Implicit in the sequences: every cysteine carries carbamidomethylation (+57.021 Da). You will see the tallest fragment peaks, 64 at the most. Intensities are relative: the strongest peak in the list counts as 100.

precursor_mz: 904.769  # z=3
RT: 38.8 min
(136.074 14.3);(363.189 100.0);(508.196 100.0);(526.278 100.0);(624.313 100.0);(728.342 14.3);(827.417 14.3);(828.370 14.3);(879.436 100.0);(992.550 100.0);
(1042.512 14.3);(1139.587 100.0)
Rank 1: GLLHSDQQLFNGGSTDSQVTTYSTR
Confidence: probable, 90%
Mods: none
Matched intensity: 72%
Source protein: peroxidase (PNC1_6, A0A438DZJ5)
Species: Vitis vinifera
Precursor neutral mass: 2711.285 Da
Peak labels:
| m/z | ion |
|---|---|
| 363.189 | y3 |
| 526.278 | y4 |
| 728.342 | y6 |
| 827.417 | y7 |
| 1042.512 | y9 |
| 879.436 | b8 |
| 992.550 | b9 |
| 1139.587 | b10 |
| 136.074 | imm(Y) |

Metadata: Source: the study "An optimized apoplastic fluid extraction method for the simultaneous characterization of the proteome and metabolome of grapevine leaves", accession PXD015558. Origin (species): Vitis vinifera. The proteins were cleaved with trypsin. Data were collected on TripleTOF 6600.